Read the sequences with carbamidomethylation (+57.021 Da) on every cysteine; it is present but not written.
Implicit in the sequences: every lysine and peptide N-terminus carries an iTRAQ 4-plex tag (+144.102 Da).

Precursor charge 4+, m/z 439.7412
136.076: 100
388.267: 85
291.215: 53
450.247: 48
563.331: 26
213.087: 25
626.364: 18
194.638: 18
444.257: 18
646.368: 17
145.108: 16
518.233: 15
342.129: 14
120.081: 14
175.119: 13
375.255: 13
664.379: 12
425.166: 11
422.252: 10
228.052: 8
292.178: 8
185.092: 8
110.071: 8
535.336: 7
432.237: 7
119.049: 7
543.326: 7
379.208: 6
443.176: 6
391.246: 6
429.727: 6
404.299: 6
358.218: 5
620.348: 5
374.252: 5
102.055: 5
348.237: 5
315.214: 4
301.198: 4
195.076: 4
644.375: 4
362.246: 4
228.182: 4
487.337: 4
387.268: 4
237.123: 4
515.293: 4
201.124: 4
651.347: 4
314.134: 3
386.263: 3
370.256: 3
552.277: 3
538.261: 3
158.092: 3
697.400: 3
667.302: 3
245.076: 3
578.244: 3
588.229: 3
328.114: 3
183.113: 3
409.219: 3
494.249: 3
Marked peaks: 291.215 [y1]; 388.267 [y2]; 194.638 [y2 2+]; 487.337 [y3]; 292.178 [b1]; 379.208 [b2]; 450.247 [b3]; 563.331 [b4]; 664.379 [b5]; 370.256 [y2-H2O]; 432.237 [b3-H2O]; 646.368 [b5-H2O]; 422.252 [a3]; 535.336 [a4]; 185.092 [int(PD-CO)]; 213.087 [int(PD)]; 245.076 [int(DE)]; 314.134 [int(TPD)]; 342.129 [int(PDE)]; 443.176 [int(TPDE)]; 102.055 [immonium E]; 120.081 [immonium F]; 136.076 [immonium Y]; 145.108 [whole tag]
Putative peptide: FSALTPDETYVPK [secure]
Elemental formula: C76[13C]6H126N16[15N]2O24; Mass error: +1.3 ppm; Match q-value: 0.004; Protein match: Albumin (ALB, P02769); Residues: 511-523; Measured neutral mass: 1754.936 Da; Termini: one end was not made by the enzyme; Order not fixed by the main ion series: P6-Y10

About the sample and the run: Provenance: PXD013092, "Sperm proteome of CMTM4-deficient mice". The sample material stems from Mus musculus. Sample details: material: sperm; itraq mix: Cmtm4 knockout and wild type. Proteins were subjected to digestion with trypsin. The mass spectrometer used for acquisition was Q Exactive.